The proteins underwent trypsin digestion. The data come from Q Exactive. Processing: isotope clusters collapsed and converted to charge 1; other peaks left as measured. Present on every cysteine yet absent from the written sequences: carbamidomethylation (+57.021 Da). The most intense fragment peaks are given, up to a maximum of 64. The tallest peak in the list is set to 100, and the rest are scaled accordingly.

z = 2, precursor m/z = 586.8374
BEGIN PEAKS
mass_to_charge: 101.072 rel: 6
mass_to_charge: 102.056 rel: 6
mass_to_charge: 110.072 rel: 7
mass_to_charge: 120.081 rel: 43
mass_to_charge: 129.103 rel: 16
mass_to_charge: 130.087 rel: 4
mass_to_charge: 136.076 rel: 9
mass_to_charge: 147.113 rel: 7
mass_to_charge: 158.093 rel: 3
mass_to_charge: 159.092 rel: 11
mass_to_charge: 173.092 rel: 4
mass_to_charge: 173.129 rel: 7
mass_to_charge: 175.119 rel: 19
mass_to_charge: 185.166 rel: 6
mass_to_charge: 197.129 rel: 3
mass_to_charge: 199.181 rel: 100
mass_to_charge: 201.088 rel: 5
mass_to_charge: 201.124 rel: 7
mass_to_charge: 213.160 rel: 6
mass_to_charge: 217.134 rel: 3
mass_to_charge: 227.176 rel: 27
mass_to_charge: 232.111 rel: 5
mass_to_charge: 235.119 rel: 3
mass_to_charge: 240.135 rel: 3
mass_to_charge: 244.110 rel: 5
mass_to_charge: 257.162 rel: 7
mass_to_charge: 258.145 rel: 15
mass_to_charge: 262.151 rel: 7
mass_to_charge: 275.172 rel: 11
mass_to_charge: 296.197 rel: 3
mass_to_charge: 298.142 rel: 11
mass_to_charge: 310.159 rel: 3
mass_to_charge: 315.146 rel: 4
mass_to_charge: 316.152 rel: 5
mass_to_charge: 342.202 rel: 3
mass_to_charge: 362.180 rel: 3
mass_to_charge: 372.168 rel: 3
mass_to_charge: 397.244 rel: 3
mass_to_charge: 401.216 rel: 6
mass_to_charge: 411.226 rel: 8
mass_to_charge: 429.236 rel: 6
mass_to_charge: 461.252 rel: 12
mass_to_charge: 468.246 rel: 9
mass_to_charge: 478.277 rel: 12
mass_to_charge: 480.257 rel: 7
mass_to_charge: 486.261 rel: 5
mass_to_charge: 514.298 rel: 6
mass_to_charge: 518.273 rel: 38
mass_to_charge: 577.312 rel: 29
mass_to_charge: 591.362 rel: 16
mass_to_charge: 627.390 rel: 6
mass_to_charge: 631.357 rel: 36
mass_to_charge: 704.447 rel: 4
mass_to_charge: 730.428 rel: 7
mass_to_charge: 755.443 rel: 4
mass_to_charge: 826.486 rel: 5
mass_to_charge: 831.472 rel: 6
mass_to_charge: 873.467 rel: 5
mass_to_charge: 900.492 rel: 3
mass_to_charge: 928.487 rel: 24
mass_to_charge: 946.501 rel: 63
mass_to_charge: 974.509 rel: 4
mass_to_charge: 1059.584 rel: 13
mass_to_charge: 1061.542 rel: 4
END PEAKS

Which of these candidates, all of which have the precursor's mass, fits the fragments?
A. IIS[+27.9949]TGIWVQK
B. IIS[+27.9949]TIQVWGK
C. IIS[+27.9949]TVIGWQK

Candidate C, IIS[+27.9949]TVIGWQK. Matching b and y ions: 8 for A, 7 for B and 11 for C.

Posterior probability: 85%
Assigned peaks:
mz,ion
101.07,immonium Q
129.10,y1-18
130.09,y1-17
147.11,y1
159.09,immonium W
173.13,int TV-28
185.17,int VI-28
199.18,a2
201.12,int TV
213.16,int VI
227.18,b2
244.11,int GW
257.16,y2-18
258.15,y2-17
275.17,y2
298.14,int S[+27.9949]TV-18
315.15,int WQ
316.15,int S[+27.9949]TV
342.20,b3
372.17,int GWQ
429.24,int IS[+27.9949]TV
461.25,y3
518.27,y4
631.36,y5
730.43,y6
831.47,y7
928.49,y8-18
946.50,y8
1059.58,y9